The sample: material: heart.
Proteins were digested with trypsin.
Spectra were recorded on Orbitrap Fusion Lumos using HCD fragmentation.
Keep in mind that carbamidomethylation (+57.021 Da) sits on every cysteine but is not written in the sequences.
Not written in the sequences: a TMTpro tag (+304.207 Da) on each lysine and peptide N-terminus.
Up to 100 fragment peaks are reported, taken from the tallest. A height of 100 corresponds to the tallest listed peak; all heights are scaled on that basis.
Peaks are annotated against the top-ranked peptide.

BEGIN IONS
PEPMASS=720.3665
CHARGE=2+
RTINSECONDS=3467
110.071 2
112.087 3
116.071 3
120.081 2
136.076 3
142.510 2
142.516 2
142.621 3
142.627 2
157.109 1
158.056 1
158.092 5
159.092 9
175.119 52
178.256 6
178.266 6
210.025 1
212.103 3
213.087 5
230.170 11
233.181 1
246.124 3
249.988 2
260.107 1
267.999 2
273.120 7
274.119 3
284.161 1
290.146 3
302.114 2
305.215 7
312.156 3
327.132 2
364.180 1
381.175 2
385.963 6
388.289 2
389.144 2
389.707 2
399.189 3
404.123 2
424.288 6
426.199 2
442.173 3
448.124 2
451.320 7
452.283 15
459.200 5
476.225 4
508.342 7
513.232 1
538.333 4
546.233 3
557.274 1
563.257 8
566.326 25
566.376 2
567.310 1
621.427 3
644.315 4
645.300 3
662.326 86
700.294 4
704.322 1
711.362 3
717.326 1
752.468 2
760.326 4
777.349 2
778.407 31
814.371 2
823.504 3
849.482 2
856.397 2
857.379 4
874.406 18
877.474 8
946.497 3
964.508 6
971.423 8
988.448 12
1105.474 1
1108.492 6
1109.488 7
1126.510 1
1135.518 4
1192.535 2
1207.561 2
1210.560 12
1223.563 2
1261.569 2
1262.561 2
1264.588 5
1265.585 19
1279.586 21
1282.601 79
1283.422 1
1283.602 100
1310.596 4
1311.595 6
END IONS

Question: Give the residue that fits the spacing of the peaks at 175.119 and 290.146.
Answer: The separation is 115.027, consistent with aspartate (D) at residue mass 115.027.

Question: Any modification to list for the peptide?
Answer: Nope.

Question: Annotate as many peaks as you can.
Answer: 175.119 y1 +R | 290.146 y2 +D | 476.225 y3 +W | 563.257 y4 +S | 662.326 y5 +V | 777.349 y6 +D | 874.406 y7 +P | 988.448 y8 +N | 452.283 b1 +F | 566.326 b2 +N | 778.407 b4 +PD | 877.474 b5 +V | 964.508 b6 +S | 157.109 y1-H2O | 158.092 y1-NH3 | 273.120 y2-NH3 | 459.200 y3-NH3 | 546.233 y4-NH3 | 644.315 y5-H2O | 645.300 y5-NH3 | 760.326 y6-NH3 | 856.397 y7-H2O | 857.379 y7-NH3 | 971.423 y8-NH3 | 946.497 b6-H2O | 424.288 a1 | 538.333 a2 | 849.482 a5 | 711.362 prec-H2O 2+ | 212.103 internal NP | 213.087 internal PD | 246.124 internal SW-CO | 274.119 internal SW | 302.114 internal WD | 312.156 internal PDV | 327.132 internal NPD | 389.144 internal SWD | 399.189 internal PDVS | 426.199 internal NPDV | 700.294 internal PDVSWD | 112.087 imm. R-NH3 | 120.081 imm. F | 159.092 imm. W | 305.215 tag ion

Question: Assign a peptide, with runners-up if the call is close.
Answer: FNPDVSWDR, probability 99%

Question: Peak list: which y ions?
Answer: y1, y2, y3, y4, y5, y6, y7 and y8.

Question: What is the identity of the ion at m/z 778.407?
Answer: The m/z 778.407 peak is b4, meaning the first 4 residues (FNPD), charge 1+.

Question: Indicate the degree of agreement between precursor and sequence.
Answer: We calculate m/z 720.3656, so the error is +1.3 ppm.

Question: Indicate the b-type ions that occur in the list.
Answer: b1, b2, b4, b5 and b6.